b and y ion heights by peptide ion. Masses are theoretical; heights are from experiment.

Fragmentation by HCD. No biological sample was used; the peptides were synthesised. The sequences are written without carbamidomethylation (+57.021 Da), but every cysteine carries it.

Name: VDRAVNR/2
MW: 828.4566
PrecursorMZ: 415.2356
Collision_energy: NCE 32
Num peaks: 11
175.119 64 y1
215.103 10 b2
289.162 9 y2
308.188 100 y5(2+)
365.701 11 y6(2+)
371.204 15 b3
388.230 16 y3
442.241 15 b4
459.267 46 y4
541.309 16 b5
655.352 24 b6

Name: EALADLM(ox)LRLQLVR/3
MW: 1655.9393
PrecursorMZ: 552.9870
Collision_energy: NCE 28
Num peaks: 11
175.119 2 y1
201.087 11 b2
314.171 2 b3
392.761 2 y6(2+)
449.303 6 y7(2+)
522.821 13 y8(2+)
579.363 38 y9(2+)
636.876 93 y10(2+)
672.395 100 y11(2+)
728.937 32 y12(2+)
764.456 4 y13(2+)

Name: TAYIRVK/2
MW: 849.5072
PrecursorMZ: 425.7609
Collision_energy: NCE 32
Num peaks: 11
147.113 2 y1
173.092 23 b2
246.181 2 y2
336.155 2 b3
339.719 17 y5(2+)
375.237 9 y6(2+)
402.282 10 y3
515.366 33 y4
605.341 3 b5
678.430 100 y5
749.467 23 y6

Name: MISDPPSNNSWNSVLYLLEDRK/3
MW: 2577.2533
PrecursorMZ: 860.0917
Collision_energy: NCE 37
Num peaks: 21
147.113 10 y1
245.132 66 b2
303.214 82 y2
332.164 15 b3
418.241 41 y3
447.191 15 b4
547.283 41 y4
660.367 79 y5
773.452 69 y6
936.515 100 y7
1018.016 15 y17(2+)
1049.599 87 y8
1066.542 87 y18(2+)
1148.667 21 y9
1235.699 33 y10
1349.742 48 y11
1535.822 19 y12
1622.854 16 y13
1736.897 8 y14
1850.940 7 y15
1937.972 5 y16

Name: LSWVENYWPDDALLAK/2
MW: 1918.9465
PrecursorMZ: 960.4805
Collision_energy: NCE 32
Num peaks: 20
147.113 8 y1
201.123 6 b2
218.150 13 y2
331.234 15 y3
387.203 19 b3
444.318 12 y4
486.271 3 b4
515.355 16 y5
615.314 4 b5
630.382 13 y6
729.357 3 b6
745.409 4 y7
842.462 100 y8
892.420 6 b7
1028.541 50 y9
1175.552 2 b9
1191.604 14 y10
1305.647 14 y11
1434.690 19 y12
1533.758 4 y13